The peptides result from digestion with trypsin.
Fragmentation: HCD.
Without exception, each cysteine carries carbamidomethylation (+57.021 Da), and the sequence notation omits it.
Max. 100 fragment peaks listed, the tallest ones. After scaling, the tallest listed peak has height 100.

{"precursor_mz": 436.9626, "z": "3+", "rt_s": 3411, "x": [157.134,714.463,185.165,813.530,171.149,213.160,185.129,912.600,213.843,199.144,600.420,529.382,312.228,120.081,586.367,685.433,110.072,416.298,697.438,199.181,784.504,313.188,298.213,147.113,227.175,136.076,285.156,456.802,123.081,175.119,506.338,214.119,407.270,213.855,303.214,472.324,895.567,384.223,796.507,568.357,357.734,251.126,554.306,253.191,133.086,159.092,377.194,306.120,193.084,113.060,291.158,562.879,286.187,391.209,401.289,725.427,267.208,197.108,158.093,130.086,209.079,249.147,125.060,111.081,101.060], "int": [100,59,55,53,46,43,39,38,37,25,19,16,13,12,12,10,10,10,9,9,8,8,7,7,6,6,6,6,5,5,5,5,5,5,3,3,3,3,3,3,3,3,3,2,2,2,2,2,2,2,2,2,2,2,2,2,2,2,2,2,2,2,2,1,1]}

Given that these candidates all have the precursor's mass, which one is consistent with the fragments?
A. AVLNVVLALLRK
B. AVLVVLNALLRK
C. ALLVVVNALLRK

C, i.e. ALLVVVNALLRK.

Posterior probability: 99%
What each peak is:
130.086	y1-NH3
147.113	y1
157.134	a2
171.149	internal VV-CO
185.129	b2
185.165	internal LV-CO
199.144	internal VV
199.181	internal LL-CO
213.160	internal LV
214.119	internal VN
227.175	internal LL
285.156	internal VNA
286.187	y2-NH3
298.213	b3
303.214	y2
312.228	internal LVV
313.188	internal VVN
357.734	y6++
384.223	internal VVNA
407.270	y7++
416.298	y3
456.802	y8++
506.338	y9++
529.382	y4
562.879	y10++
600.420	y5
697.438	y6-NH3
714.463	y6
796.507	y7-NH3
813.530	y7
895.567	y8-NH3
912.600	y8